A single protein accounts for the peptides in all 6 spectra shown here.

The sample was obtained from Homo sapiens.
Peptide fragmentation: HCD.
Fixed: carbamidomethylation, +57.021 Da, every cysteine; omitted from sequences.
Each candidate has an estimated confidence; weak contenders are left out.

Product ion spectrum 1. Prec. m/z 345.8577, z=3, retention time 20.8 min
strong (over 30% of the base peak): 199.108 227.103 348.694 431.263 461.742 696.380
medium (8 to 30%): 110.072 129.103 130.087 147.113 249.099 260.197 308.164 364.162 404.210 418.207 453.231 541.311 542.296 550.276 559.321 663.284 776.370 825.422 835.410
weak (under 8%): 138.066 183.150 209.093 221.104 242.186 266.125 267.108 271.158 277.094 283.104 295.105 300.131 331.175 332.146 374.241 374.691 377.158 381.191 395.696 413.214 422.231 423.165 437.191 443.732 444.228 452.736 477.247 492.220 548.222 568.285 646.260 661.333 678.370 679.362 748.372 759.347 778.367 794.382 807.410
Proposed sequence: LPEHQGNLK (0.99)
Peak annotations: 461.742 is y8++ | 696.380 is y6 | 431.263 is y4 | 348.694 is y6++ | 199.108 is int. PE-CO | 227.103 is int. PE | 559.321 is y5 | 129.103 is y1-H2O | 542.296 is y5-NH3 | 147.113 is y1 | 110.072 is H immonium | 130.087 is y1-NH3 | 364.162 is int. PEH | 776.370 is b7 | 308.164 is y8+++ | 249.099 is int. EH-H2O | 825.422 is y7 | 404.210 is y7-H2O++ | 453.231 is y8-NH3++ | 663.284 is int. PEHQGN | 260.197 is y2 | 452.736 is y8-H2O++ | 413.214 is y7++ | 266.125 is int. HQ | 209.093 is int. PE-H2O | 267.108 is int. EH | 492.220 is int. PEHQ | 183.150 is a2 | 759.347 is b7-NH3 | 437.191 is int. HQGN | 807.410 is y7-H2O | 300.131 is int. QGN | 748.372 is a7 | 374.241 is y3 | 477.247 is b4 | 242.186 is y2-H2O

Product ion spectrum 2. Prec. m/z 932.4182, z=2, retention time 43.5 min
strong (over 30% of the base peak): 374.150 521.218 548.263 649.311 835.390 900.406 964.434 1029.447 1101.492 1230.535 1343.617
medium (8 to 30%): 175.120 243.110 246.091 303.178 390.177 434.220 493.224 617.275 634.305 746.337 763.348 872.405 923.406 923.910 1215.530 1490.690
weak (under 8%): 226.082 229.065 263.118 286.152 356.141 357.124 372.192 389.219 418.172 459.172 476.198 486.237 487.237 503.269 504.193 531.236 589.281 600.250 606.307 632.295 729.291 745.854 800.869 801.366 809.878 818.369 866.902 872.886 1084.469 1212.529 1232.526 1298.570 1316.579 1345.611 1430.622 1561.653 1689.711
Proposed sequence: MNQFLEHEWTNMQR (0.99)
Peak annotations: 1101.492 is y8 | 835.390 is y6 | 964.434 is y7 | 649.311 is y5 | 1230.535 is y9 | 374.150 is b3 | 1029.447 is b8 | 900.406 is b7 | 1343.617 is y10 | 548.263 is y4 | 521.218 is b4 | 923.910 is p-NH3++ | 175.120 is y1 | 1215.530 is b9 | 246.091 is b2 | 434.220 is y3 | 303.178 is y2 | 634.305 is b5 | 1490.690 is y11 | 763.348 is b6 | 872.405 is a7 | 390.177 is int. NQF | 243.110 is int. NQ | 493.224 is a4 | 923.406 is p-H2O++ | 617.275 is b5-NH3 | 357.124 is b3-NH3 | 801.366 is y12-NH3++ | 745.854 is y11++ | 606.307 is a5 | 809.878 is y12++ | 1689.711 is b13 | 1212.529 is y9-H2O | 504.193 is b4-NH3 | 1084.469 is y8-NH3 | 286.152 is y2-NH3 | 800.869 is y12-H2O++ | 866.902 is y13++ | 1316.579 is b10 | 818.369 is y6-NH3 | 531.236 is y4-NH3 | 229.065 is b2-NH3 | 1561.653 is b12 | 389.219 is int. QFL | 1430.622 is b11 | 1298.570 is b10-H2O | 356.141 is b3-H2O

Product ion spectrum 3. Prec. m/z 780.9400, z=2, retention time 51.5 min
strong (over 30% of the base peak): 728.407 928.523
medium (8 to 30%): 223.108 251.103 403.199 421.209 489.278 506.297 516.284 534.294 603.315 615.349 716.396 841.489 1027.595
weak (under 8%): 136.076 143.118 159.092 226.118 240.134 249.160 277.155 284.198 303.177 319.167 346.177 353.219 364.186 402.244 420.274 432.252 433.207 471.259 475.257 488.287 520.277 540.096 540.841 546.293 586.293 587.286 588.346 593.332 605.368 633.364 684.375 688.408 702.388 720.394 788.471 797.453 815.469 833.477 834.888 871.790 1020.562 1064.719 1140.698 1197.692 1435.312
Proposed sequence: SYLGLVSLPAASVAGR (0.99)
Peak annotations: 728.407 is y8 | 928.523 is y10 | 1027.595 is y11 | 403.199 is b4-H2O | 516.284 is b5-H2O | 841.489 is y9 | 223.108 is a2 | 251.103 is b2 | 534.294 is b5 | 506.297 is a5 | 421.209 is b4 | 615.349 is b6-H2O | 489.278 is y5 | 1197.692 is y13 | 633.364 is b6 | 136.076 is Y immonium | 815.469 is b8-H2O | 346.177 is b3-H2O | 702.388 is b7-H2O | 364.186 is b3 | 249.160 is int. YL-CO | 402.244 is y4 | 605.368 is a6 | 284.198 is int. LGL | 303.177 is y3 | 277.155 is int. YL | 353.219 is int. LPAA | 833.477 is b8 | 720.394 is b7 | 240.134 is int. PAA

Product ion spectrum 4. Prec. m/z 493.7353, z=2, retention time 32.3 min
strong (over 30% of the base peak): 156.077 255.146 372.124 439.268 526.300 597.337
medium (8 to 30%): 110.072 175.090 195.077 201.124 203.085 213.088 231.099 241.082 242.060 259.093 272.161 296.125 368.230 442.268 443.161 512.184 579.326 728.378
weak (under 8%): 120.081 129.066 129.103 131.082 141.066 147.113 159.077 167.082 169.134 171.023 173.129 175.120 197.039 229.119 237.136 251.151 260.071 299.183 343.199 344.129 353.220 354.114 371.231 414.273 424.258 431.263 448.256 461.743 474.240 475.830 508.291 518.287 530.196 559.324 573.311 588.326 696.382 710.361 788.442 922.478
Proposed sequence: EEMASALVH (0.99)
Peak annotations: 156.077 is y1 | 372.124 is b3-H2O | 526.300 is y5 | 597.337 is y6 | 255.146 is y2 | 439.268 is y4 | 241.082 is b2-H2O | 728.378 is y7 | 259.093 is b2 | 368.230 is y3 | 231.099 is a2 | 110.072 is H immonium | 272.161 is int. SAL | 443.161 is b4-H2O | 203.085 is int. MA | 579.326 is y6-H2O | 175.090 is int. MA-CO | 159.077 is int. AS | 343.199 is int. ASAL | 371.231 is int. SALV | 131.082 is int. AS-CO | 508.291 is y5-H2O | 530.196 is b5-H2O | 237.136 is y2-H2O | 710.361 is y7-H2O | 141.066 is int. AS-H2O

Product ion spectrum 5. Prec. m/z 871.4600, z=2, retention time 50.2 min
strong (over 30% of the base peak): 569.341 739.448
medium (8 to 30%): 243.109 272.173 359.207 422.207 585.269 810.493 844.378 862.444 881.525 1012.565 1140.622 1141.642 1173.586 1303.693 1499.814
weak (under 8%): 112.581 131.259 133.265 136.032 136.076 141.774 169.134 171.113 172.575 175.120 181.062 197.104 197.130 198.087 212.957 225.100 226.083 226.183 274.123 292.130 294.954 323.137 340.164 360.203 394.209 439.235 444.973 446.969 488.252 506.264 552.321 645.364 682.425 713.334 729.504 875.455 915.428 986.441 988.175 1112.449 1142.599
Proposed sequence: QNPVYQMAAGLPLSPR (0.99)
Peak annotations: 569.341 is y5 | 739.448 is y7 | 881.525 is y9 | 810.493 is y8 | 1012.565 is y10 | 585.269 is b5-NH3 | 272.173 is y2 | 1140.622 is y11 | 422.207 is b4-NH3 | 1303.693 is y12 | 359.207 is y3 | 243.109 is b2 | 1499.814 is y14 | 1173.586 is b11 | 844.378 is b7-NH3 | 862.444 is p-H2O++ | 682.425 is y6 | 713.334 is b6-NH3 | 323.137 is b3-NH3 | 340.164 is b3 | 169.134 is int. PV-CO | 986.441 is b9-NH3 | 197.130 is int. PV | 171.113 is int. GL | 225.100 is b2-H2O | 226.083 is b2-NH3 | 488.252 is int. PVYQ | 136.076 is Y immonium | 552.321 is y5-NH3 | 439.235 is b4 | 292.130 is int. YQ | 175.120 is y1 | 274.123 is int. MAA

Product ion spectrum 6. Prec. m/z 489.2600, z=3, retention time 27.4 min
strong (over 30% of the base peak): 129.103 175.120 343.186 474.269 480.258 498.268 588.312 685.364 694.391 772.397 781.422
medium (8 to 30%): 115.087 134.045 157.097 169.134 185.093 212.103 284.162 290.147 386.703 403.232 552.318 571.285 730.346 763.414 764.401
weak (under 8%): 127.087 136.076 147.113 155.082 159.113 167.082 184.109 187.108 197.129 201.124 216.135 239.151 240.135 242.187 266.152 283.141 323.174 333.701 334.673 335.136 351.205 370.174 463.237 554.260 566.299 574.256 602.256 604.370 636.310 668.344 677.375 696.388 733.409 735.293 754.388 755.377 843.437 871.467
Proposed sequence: KQGPSPVSPNALDR (0.90)
Peak annotations: 685.364 is y6 | 772.397 is y7 | 588.312 is y5 | 694.391 is b7 | 474.269 is y4 | 498.268 is b5 | 480.258 is b5-H2O | 781.422 is b8 | 175.120 is y1 | 343.186 is y6++ | 403.232 is y3 | 290.147 is y2 | 212.103 is int. PN | 284.162 is int. SPV | 763.414 is b8-H2O | 169.134 is int. PV-CO | 571.285 is y5-NH3 | 185.093 is int. PS | 157.097 is int. PS-CO | 386.703 is y7++ | 764.401 is b8-NH3 | 167.082 is int. PS-H2O | 566.299 is int. PVSPNA | 266.152 is int. SPV-H2O | 197.129 is int. PV | 239.151 is b2-H2O | 187.108 is int. VS | 370.174 is int. QGPS | 334.673 is y6-NH3++ | 755.377 is y7-NH3 | 668.344 is y6-NH3 | 283.141 is int. QGP | 754.388 is y7-H2O | 155.082 is int. GP | 240.135 is b2-NH3 | 184.109 is int. PN-CO | 871.467 is y8 | 127.087 is int. GP-CO | 159.113 is int. VS-CO

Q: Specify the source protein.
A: Disabled homolog 2-interacting protein (DAB2IP, Q5VWQ8).

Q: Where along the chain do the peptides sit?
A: SYLGLVSLPAASVAGR (289-304), EEMASALVH (373-381), LPEHQGNLK (464-472), MNQFLEHEWTNMQR (577-590), QNPVYQMAAGLPLSPR (829-844), KQGPSPVSPNALDR (988-1001).

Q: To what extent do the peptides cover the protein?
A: In residues: 78 of 1189, or 7%.